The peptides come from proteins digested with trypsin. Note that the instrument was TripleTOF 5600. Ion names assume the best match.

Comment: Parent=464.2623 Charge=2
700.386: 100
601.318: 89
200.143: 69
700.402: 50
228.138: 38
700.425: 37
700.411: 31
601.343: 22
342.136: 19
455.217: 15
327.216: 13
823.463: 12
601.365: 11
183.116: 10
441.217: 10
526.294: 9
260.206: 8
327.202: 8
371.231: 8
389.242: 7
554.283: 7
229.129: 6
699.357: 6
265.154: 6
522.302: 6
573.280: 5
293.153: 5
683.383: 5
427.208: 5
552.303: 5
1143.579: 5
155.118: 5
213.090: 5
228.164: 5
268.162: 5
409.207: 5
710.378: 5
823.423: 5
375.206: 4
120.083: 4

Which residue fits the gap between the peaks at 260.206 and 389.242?
For a gap of 129.036, the match is glutamate (E), with residue mass 129.043.

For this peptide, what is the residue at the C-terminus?
K = lysine.

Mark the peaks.
200.143 a2+, 213.090 internal PD, 228.138 b2+, 260.206 y2+, 327.202 b3+, 342.136 internal PDE, 371.231 y3-H2O+, 389.242 y3+, 455.217 internal PDEI, 601.318 y5+, 683.383 y6-NH3+, 700.386 y6+

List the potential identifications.
* NIVPDEIK (98%)

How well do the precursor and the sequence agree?
Calc. m/z 464.2609, error +3.0 ppm.

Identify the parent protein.
LAZ1-1 (ZEAMMB73_Zm00001d021574, A0A1D6ICF7, Zea mays), residues 117 to 124; the same sequence is also encoded elsewhere (other genes: 2).

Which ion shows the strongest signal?
Peak at m/z 700.386, assigned y6+: the last 6 residues (VPDEIK), charge 1+.

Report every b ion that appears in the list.
b2 and b3.